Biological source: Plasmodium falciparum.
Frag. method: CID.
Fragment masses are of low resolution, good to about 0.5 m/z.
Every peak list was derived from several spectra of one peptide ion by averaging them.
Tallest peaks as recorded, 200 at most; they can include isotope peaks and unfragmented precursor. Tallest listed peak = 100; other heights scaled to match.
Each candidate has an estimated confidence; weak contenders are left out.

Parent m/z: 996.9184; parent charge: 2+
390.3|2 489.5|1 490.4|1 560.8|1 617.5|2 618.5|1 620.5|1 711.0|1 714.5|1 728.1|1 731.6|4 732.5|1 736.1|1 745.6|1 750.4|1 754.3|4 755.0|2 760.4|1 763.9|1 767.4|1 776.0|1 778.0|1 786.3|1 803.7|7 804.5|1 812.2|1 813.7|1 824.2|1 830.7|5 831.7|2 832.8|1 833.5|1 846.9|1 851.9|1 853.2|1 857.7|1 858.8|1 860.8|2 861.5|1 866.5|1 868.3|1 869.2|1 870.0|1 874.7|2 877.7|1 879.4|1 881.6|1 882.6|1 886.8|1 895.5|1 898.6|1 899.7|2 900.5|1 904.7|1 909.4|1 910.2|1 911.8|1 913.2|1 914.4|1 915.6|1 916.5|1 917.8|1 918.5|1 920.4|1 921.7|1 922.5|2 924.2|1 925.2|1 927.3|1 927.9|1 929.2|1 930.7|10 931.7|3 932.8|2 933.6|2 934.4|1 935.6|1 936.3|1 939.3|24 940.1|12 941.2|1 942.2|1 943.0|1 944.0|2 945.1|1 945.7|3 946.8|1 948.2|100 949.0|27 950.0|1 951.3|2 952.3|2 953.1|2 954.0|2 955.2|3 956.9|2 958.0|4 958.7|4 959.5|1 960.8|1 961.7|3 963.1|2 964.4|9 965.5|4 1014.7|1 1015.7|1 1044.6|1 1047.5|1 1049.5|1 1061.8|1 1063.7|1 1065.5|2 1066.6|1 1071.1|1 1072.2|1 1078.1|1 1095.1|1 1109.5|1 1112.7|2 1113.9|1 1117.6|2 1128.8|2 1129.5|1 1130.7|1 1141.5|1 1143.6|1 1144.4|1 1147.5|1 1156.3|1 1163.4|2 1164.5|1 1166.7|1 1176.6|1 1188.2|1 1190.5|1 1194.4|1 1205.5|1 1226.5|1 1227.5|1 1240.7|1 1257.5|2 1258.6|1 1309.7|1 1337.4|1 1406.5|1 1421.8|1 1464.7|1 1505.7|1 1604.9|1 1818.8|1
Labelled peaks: y3 +SKR (390.3); y7 (731.6); y8 +V (830.7); y9 +D (945.7); y10 +S(ph) (1112.7); y14^2 (803.7); y17^2 +SND (961.7); y11-H3PO4 (1128.8); parent-H3PO4^2 (948.2); y7 13C (732.5); y8 13C (831.7); y9 13C (946.8)
Best hit: ASNDSYENS(ph)DVNGAVSKR 85%; else ASNDS(ph)YENSDVNGAVSKR 10%
The doubt is over which residue is modified.
Chemical formula: C76H122N25O36P
Monoisotopic mass: 1991.8222 Da